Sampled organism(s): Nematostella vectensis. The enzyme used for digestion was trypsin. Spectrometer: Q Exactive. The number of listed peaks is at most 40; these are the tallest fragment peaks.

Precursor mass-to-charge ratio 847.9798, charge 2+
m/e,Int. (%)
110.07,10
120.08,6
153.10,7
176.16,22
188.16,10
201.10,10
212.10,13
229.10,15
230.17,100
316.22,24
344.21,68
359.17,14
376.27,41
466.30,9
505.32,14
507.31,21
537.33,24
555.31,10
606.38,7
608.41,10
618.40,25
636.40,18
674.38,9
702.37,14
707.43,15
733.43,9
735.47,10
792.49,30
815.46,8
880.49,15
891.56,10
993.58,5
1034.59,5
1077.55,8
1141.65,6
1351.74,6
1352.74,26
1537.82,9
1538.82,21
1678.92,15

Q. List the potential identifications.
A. [TMT6plex]-NPNFIFDIEK[TMT6plex], 0.99

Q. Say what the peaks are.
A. imm F = 120.08; cleaved tag = 230.17; a1 = 316.22; b1 = 344.21; PNF internal = 359.17; y1 = 376.27; y2 = 505.32; b3 = 555.31; y3 = 618.40; a4 = 674.38; b4 = 702.37; y4 = 733.43; b5 = 815.46; y5 = 880.49; y6 = 993.58; b7 = 1077.55; y9 = 1351.74